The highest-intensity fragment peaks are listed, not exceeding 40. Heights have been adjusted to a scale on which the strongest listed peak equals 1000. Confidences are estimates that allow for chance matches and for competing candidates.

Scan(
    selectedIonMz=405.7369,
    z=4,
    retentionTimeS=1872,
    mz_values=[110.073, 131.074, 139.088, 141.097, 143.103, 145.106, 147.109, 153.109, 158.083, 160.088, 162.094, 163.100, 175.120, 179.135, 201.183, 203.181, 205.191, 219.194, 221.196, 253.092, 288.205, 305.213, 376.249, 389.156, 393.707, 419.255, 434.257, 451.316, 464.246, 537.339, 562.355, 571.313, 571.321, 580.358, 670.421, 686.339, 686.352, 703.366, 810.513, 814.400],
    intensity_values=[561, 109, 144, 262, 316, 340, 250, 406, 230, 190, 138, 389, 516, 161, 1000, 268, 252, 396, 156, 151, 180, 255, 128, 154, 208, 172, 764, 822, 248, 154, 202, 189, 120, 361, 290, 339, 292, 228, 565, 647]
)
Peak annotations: 451.32 = y1; 434.26 = b1; 814.40 = b4; 110.07 = imm(H); 580.36 = y2; 686.34 = b3; 305.21 = whole tag; 464.25 = b5++; 562.36 = y2-H2O; 571.31 = b2
Peptide: (+304.21)-EHDQLIEK(+304.21) (confidence 0.99)
Modifications: an iTRAQ 8-plex tag on the N-terminus and an iTRAQ 8-plex tag on K8 | Chemical formula: C57[13C]14H118N18[15N]2O22 | Error: +2.8 ppm | Intensity explained: 35% | Bonds covered: 7 of 7 | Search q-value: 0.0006 | Species: Homo sapiens | Precursor neutral mass: 1618.918 Da

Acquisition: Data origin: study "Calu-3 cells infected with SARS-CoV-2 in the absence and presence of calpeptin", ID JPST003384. The sample was sourced from Homo sapiens. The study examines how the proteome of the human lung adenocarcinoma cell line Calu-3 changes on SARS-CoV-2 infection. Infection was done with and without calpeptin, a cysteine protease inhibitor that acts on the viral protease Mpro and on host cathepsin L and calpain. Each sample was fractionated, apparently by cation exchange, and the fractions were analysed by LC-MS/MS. Experimental condition: strain: Calu-3; material: cells. Proteolysis was carried out with trypsin. MS instrument: TripleTOF 5600.